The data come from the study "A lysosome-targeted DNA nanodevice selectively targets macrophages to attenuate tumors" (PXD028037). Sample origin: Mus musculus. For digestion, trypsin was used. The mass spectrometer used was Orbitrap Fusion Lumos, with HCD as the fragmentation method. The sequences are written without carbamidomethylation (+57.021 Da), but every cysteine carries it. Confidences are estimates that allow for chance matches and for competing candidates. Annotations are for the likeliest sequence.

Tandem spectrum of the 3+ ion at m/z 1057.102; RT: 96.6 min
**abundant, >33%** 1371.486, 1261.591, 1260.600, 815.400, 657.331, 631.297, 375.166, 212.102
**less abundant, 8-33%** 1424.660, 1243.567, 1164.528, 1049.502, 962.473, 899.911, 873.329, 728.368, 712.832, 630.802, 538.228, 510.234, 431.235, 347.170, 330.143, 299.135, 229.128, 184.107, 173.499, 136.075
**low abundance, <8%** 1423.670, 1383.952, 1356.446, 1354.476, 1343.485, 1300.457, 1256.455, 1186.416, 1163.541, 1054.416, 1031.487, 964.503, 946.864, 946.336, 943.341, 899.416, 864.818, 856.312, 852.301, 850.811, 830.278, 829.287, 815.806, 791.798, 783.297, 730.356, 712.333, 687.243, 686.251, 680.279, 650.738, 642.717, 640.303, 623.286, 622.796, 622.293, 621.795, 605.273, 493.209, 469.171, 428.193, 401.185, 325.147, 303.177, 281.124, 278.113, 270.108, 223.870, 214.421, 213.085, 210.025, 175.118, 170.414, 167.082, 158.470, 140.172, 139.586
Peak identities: 175.12 (y1 +R), 303.18 (y2 +Q), 431.24 (y3 +Q), 657.33 (y5 +PE), 728.37 (y6 +A), 815.40 (y7 +S), 962.47 (y8 +F), 1049.50 (y9 +S), 1164.53 (y10 +N(+0.98)), 1261.59 (y11 +P), 631.30 (y11(2+)), 1424.66 (y12 +Y), 712.83 (y12(2+)), 899.91 (y15(2+) +PNY), 270.11 (b3 +DGP), 829.29 (b7), 1186.42 (b10 +DNQ), 1300.46 (b12 +GG), 650.74 (b12(2+)), 1371.49 (b13 +A), 686.25 (b13(2+)), 791.80 (b15(2+) +PN), 873.33 (b16(2+) +Y), 640.30 (y5-17), 1031.49 (y9-18), 1243.57 (y11-18), 622.29 (y11-18(2+)), 1354.48 (b13-17), 783.30 (b15-17(2+)), 864.82 (b16-17(2+)), 946.34 (b17-17(2+)), 184.11 (PN-28 internal), 212.10 (PN internal), 278.11 (NY internal), 375.17 (PNY internal), 538.23 (PNYY internal), 136.08 (imm(Y)), 622.80 (y11-18(2+) 13C)
Candidate: DGPMCMHDNQGGAPNYYPN(+0.98)SFSAPEQQR
P(correct): 75%
Other possibilities: DGPMCMHDNQGGAPNYYPNSFSAPEQQR via the M+1 peak (confidence 25%)
Deamidation and a 13C precursor both add about 1 Da.
From protein: Catalase (Cat, P24270); Location: 389-416; Protein's organism: Mus musculus; Neutral mass: 3168.284 Da